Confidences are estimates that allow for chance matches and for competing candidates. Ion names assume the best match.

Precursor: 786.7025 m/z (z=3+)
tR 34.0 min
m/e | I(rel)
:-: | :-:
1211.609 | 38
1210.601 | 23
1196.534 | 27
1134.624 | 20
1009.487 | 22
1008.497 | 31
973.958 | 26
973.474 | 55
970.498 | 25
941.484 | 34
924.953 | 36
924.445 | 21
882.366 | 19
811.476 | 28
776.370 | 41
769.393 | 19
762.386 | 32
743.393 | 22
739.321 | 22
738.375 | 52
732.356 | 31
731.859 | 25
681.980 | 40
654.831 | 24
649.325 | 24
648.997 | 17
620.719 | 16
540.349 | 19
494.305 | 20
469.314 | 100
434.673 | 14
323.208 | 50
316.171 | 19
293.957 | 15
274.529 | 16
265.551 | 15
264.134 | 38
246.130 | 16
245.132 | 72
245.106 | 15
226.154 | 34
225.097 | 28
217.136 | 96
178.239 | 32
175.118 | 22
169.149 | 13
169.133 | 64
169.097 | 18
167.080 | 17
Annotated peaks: 469.31 [y_4] | 540.35 [y_5 +A] | 811.48 [y_8 +GDV] | 1134.62 [y_11 +PPE] | 245.13 [b_2 +IM] | 316.17 [b_3 +A] | 924.45 [y_17-H3PO4++] | 1008.50 [y_19-H3PO4++] | 217.14 [a_2] | 323.21 [int(PPK)] | 924.95 [y_17-H3PO4++ 13C]
Putative IDs:
  IMAPPERDM[+15.9949]S[+79.9663]PPEGDVAPPKK: high
Mods: oxidation on M9 and phosphorylation on S10
Formula: C98H161N26O35PS2
Calculated monoisotopic mass: 2357.0797 Da
Precursor mass error: +2.5 ppm
Cleavages seen: 6 of 20
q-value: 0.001
From protein: Capping protein inhibiting regulator of actin like (Cracdl, E9Q3M9)
Taxon: Mus musculus
Observed mass: 2357.086 Da
Order not fixed by the main ion series: I1-M2, P4-S10, P11-E13, G14-V16, P18-K21

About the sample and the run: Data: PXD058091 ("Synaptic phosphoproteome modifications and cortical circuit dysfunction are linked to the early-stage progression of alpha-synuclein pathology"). Sample origin: Mus musculus. The sample: strain: C57; material: sensorimotor cortex homogenate; treatment: alpha-synuclein preformed fibrils; time: 3 months post-injection; extract: phosphopeptide enrichment (PolyMAC). Enzyme used for proteolysis: trypsin. Fragmentation: HCD; instrument: Orbitrap Fusion Lumos.